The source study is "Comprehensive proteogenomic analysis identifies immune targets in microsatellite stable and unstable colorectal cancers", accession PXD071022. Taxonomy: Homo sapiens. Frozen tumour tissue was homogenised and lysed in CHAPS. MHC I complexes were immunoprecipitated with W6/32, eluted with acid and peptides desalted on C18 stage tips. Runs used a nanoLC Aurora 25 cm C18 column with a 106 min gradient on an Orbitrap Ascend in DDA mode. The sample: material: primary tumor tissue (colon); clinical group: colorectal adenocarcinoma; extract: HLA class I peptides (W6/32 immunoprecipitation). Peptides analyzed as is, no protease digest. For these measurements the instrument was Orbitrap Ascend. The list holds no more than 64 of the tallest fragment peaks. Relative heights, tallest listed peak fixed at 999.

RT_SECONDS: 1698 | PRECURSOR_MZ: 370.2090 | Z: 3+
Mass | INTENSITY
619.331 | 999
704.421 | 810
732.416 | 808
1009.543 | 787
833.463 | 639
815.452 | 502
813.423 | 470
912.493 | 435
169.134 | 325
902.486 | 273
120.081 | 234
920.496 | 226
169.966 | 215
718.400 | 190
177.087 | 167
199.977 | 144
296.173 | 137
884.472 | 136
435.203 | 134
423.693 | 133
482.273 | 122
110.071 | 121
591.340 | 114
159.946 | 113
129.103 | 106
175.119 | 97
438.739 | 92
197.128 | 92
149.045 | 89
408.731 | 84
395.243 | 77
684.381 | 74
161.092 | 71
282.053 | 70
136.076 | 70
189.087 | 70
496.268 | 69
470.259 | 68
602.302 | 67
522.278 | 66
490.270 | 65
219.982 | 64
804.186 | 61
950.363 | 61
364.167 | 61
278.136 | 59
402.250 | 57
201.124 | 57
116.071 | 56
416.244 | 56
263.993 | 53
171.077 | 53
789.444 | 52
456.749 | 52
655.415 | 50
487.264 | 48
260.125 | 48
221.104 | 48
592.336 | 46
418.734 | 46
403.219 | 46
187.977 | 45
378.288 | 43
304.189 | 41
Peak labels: 177.087 is y2+ | 278.136 is y3+ | 684.381 is y6+ | 813.423 is y7+ | 912.493 is y8+ | 456.749 is y8++ | 1009.543 is y9+ | 197.128 is b2+ | 718.400 is b6+ | 416.244 is b7++ | 260.125 is y3-H2O+ | 496.268 is y9-H2O++ | 169.134 is a2+ | 482.273 is int(PVER) | 522.278 is int(VERH) | 619.331 is int(PVERH) | 732.416 is int(PVERHL) | 110.071 is Imm-H
Interpretation: VPVERHLTSA, 99%
Formula: C48H81N15O15
Calculated monoisotopic mass: 1107.6037 Da
Error: +1.4 ppm
Intensity explained: 46%
Source protein: Ligand of Numb protein X 2 (LNX2, Q8N448)
Protein positions: 186-195
Precursor neutral mass: 1107.605 Da
Residues whose order the peaks leave open: R5-H6, S9-A10